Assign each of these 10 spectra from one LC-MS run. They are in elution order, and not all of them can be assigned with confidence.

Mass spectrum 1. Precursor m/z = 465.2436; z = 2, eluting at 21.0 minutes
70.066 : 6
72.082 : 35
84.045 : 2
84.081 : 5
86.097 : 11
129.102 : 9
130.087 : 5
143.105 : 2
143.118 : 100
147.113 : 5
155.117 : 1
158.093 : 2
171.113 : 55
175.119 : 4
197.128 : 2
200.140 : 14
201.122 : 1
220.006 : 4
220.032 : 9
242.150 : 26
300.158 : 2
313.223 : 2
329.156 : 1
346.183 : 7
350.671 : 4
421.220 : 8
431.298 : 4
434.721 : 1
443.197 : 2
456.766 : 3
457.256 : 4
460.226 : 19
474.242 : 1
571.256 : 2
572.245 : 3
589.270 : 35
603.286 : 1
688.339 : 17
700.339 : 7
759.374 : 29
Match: AVAVENGGGR, probability 0.99
Mods: none | Formula: C37H64N14O14 | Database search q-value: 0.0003 | Protein match: Su(P) protein (mPges2, O77287) | Protein's organism: Drosophila melanogaster
Peak identities: imm(V) at 72.082, imm(E-18) at 84.045, a2 at 143.118, y1-17 at 158.093, b2 at 171.113, y1 at 175.119, b3 at 242.150, int. AVE at 300.158, y4-17 at 329.156, y4 at 346.183, y5-17 at 443.197, y5 at 460.226, y6-18 at 571.256, y6-17 at 572.245, y6 at 589.270, y7 at 688.339, y8 at 759.374

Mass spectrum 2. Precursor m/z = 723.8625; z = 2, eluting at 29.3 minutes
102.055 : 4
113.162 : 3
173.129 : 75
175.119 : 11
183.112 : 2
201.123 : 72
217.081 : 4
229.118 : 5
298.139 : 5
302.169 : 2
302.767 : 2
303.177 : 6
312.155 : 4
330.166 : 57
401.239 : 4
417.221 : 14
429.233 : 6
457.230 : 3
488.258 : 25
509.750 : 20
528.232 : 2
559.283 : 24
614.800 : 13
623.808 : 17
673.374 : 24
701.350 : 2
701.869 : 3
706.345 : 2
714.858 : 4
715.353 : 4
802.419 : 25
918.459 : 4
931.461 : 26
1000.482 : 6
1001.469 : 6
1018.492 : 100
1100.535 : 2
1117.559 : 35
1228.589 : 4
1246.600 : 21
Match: SLEVSEEK[+57.0215]ANQR, probability 0.75
Peak identities: imm(E) at 102.055, a2 at 173.129, y1 at 175.119, b2-18 at 183.112, b2 at 201.123, int. SE at 217.081, int. EV at 229.118, a3 at 302.169, y2 at 303.177, b3-18 at 312.155, b3 at 330.166, a4 at 401.239, y3 at 417.221, b4 at 429.233, y7-18^2 at 457.230, y4 at 488.258, y8^2 at 509.750, y9^2 at 559.283, y10-18^2 at 614.800, y10^2 at 623.808, y5 at 673.374, parent-18^2 at 714.858, parent-17^2 at 715.353, y6 at 802.419, y7 at 931.461, y8-18 at 1000.482, y8-17 at 1001.469, y8 at 1018.492, y9-17 at 1100.535, y9 at 1117.559, y10-18 at 1228.589, y10 at 1246.600

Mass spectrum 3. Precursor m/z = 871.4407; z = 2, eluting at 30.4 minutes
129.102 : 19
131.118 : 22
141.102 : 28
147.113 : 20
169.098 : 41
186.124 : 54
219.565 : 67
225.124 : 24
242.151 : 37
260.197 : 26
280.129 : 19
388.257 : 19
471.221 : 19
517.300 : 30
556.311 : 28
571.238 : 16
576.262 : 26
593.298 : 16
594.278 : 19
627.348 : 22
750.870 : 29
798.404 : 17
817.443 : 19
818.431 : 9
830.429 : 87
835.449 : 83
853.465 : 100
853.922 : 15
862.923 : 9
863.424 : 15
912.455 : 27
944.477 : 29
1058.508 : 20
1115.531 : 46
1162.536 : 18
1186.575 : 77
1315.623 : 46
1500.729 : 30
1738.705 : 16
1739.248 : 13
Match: LQK[+57.0215]EAGNNPSEEQLK, probability 0.75
Peak identities: y1-18 at 129.102, y1 at 147.113, b2-17 at 225.124, b2 at 242.151, y2 at 260.197, y3 at 388.257, y4 at 517.300, b4 at 556.311, int. PSEEQ at 571.238, b5 at 627.348, y13^2 at 750.870, b7 at 798.404, y7 at 830.429, parent-17^2 at 862.923, parent-17^2 M+1 at 863.424, b8 at 912.455, y8 at 944.477, y9 at 1058.508, y10 at 1115.531, y11 at 1186.575, y12 at 1315.623, y13 at 1500.729

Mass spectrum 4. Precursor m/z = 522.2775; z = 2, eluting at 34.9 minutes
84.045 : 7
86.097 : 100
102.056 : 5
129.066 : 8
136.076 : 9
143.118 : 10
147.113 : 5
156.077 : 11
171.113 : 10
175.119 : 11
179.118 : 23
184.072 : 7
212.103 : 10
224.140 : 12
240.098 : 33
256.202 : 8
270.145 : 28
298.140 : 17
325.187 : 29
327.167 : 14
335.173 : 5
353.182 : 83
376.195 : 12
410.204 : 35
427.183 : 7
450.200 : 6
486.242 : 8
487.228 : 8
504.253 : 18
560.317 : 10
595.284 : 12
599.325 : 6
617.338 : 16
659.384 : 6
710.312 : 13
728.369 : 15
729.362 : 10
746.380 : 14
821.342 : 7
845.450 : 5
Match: TPN[+0.9840]AVAGAVSR, probability 0.75
Peak identities: a2 at 171.113, y1 at 175.119, y6 at 560.317, y7 at 659.384, y9 at 845.450

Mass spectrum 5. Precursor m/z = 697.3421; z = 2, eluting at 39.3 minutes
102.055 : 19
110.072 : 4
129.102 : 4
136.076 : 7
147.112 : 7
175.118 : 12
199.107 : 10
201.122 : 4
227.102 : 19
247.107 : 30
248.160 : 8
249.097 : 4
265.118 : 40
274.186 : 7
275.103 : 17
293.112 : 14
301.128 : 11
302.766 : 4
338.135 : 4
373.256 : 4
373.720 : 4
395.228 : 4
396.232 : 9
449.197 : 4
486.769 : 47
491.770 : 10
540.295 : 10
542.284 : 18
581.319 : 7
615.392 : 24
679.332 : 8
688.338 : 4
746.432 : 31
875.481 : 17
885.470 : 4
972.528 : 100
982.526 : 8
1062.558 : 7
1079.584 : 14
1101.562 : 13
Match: EYEPEMGK[+57.0215]VVR, probability 0.75
Peak identities: a1 at 102.055, imm(Y) at 136.076, y1 at 175.118, int. EP-28 at 199.107, int. EP at 227.102, a2 at 265.118, y2 at 274.186, b2-18 at 275.103, b2 at 293.112, y3 at 373.256, y6^2 at 373.720, y8^2 at 486.769, y9-18^2 at 542.284, y5 at 615.392, parent-18^2 at 688.338, y6 at 746.432, y7 at 875.481, y8 at 972.528, y9 at 1101.562

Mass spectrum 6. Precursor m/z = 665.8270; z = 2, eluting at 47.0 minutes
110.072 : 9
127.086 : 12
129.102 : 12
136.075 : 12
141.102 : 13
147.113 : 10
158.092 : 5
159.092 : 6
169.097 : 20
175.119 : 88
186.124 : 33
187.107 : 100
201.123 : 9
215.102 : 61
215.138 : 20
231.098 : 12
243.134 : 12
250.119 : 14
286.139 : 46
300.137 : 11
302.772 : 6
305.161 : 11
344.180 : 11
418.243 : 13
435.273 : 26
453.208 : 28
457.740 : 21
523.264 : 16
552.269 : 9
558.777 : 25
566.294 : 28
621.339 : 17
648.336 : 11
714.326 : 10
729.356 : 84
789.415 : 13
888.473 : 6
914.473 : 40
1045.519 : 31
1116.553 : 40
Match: DVAMK[+57.0215]YIYDR, probability 0.75
Peak identities: imm(Y) at 136.075, y1-17 at 158.092, y1 at 175.119, a2 at 187.107, b2 at 215.102, b3 at 286.139, y3 at 453.208, y6^2 at 457.740, y7^2 at 523.264, y8^2 at 558.777, y4 at 566.294, y5 at 729.356, y6 at 914.473, y7 at 1045.519, y8 at 1116.553

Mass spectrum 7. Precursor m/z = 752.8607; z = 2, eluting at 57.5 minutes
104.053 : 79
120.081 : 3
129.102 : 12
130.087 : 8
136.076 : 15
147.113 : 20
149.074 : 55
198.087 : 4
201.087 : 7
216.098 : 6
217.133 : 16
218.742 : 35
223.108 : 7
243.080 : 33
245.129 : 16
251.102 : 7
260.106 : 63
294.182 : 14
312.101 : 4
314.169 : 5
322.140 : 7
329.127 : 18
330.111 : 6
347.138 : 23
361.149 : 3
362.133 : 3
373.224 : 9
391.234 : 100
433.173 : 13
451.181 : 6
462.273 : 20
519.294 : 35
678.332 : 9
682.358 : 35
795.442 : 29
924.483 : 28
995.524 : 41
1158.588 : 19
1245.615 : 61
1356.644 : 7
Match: MQSYAELYGAPFK, probability 0.99
Mods: none | Formula: C70H101N15O20S | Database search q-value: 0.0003 | Protein match: Trifunctional enzyme subunit alpha, mitochondrial (Mtpalpha, Q9V397) | Protein's organism: Drosophila melanogaster
Peak identities: imm(M) at 104.053, imm(F) at 120.081, y1-18 at 129.102, y1-17 at 130.087, imm(Y) at 136.076, y1 at 147.113, int. QS-18 at 198.087, int. AE at 201.087, int. QS at 216.098, int. PF-28 at 217.133, int. SY-28 at 223.108, b2-17 at 243.080, int. PF at 245.129, int. SY at 251.102, b2 at 260.106, y2 at 294.182, int. AEL at 314.169, int. SYA at 322.140, b3-18 at 329.127, b3-17 at 330.111, b3 at 347.138, y3-18 at 373.224, y3 at 391.234, int. SYAE at 451.181, y4 at 462.273, y5 at 519.294, y12-18^2 at 678.332, y6 at 682.358, y7 at 795.442, y8 at 924.483, y9 at 995.524, y10 at 1158.588, y11 at 1245.615, y12-17 at 1356.644

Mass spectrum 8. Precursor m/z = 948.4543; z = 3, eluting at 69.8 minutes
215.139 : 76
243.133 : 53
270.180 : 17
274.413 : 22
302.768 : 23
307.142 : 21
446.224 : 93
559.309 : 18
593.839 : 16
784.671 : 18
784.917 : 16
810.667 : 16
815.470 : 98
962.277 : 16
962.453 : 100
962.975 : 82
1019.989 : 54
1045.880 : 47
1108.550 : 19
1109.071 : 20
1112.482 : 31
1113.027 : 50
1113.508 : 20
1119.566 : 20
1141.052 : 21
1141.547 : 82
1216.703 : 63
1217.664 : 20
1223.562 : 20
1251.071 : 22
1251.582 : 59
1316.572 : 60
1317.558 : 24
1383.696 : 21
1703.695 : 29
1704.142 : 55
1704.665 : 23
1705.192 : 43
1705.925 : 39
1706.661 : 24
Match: EIVGYGWN[+0.9840]GTAC[+57.0215]YADRVDYPLPAVR, probability 0.35
Peak identities: a2 at 215.139, b2 at 243.133, int. IVG at 270.180, y7 at 815.470, y18^2 at 1019.989, y19^2 at 1113.027, y20^2 at 1141.547, y22^2 at 1251.582

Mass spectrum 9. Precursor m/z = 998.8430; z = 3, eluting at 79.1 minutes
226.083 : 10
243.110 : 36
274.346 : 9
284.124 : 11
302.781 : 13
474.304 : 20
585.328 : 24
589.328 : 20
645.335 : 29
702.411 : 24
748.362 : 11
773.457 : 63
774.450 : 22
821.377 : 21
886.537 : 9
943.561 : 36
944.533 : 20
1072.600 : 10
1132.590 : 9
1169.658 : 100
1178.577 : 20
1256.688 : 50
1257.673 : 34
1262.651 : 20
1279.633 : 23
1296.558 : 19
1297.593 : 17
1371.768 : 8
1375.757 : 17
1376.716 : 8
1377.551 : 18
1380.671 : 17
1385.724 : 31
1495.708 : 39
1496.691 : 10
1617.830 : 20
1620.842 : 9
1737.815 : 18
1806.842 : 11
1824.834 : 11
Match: YDGTDLRPFITTDIESPEGIAIDVISR isolated at M+1, probability 0.99
Mods: none | Formula: C132H209N33O46 | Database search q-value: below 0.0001 | Protein match: Nidogen (Ndg, A1Z877) | Protein's organism: Drosophila melanogaster
Peak identities: int. PEG at 284.124, y4 at 474.304, y11^2 at 585.328, y5 at 589.328, y6 at 702.411, b13^2 at 748.362, y7 at 773.457, b7 at 821.377, y8 at 886.537, y9 at 943.561, y10 at 1072.600, y11 at 1169.658, b10 at 1178.577, y12 at 1256.688, b11 at 1279.633, b12 at 1380.671, y13 at 1385.724, b13 at 1495.708, b15 at 1737.815, b16-18 at 1806.842, b16 at 1824.834

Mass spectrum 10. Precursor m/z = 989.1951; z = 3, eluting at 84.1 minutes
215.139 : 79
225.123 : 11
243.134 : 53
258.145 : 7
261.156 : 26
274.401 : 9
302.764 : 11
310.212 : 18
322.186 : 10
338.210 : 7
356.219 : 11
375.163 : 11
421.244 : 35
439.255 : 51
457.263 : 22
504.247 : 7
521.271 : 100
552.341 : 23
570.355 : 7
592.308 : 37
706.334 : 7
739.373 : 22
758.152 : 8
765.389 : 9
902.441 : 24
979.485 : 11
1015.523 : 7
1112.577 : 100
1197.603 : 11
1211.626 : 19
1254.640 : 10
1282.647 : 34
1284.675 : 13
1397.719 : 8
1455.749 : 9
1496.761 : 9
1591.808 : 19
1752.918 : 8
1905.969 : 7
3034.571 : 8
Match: ELITILEQSMLTHTAAVPIYFAPYNK isolated at M+2, probability 0.99
Mods: none | Formula: C138H215N31O39S | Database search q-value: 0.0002
Peak identities: a2 at 215.139, b2-18 at 225.123, b2 at 243.134, y2 at 261.156, int. VPI at 310.212, b3-18 at 338.210, b3 at 356.219, int. PYN at 375.163, b4-18 at 439.255, b4 at 457.263, y4-17 at 504.247, y4 at 521.271, b5-18 at 552.341, b5 at 570.355, y5 at 592.308, y6 at 739.373, y7 at 902.441, y8 at 1015.523, y9 at 1112.577, y21^2 at 1197.603, y10 at 1211.626, y14 at 1591.808, b16 at 1752.918

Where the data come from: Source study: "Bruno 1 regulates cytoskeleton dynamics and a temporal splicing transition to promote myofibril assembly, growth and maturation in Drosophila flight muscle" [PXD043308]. The sample material stems from Drosophila melanogaster. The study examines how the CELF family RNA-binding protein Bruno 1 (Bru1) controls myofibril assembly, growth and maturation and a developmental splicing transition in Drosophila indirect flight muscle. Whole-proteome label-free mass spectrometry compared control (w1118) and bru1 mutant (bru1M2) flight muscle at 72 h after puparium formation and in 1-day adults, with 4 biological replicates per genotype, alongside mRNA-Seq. Conditions of this sample: material: flight muscle. The protease used was trypsin. Instrument and fragmentation method: Q Exactive HF, HCD.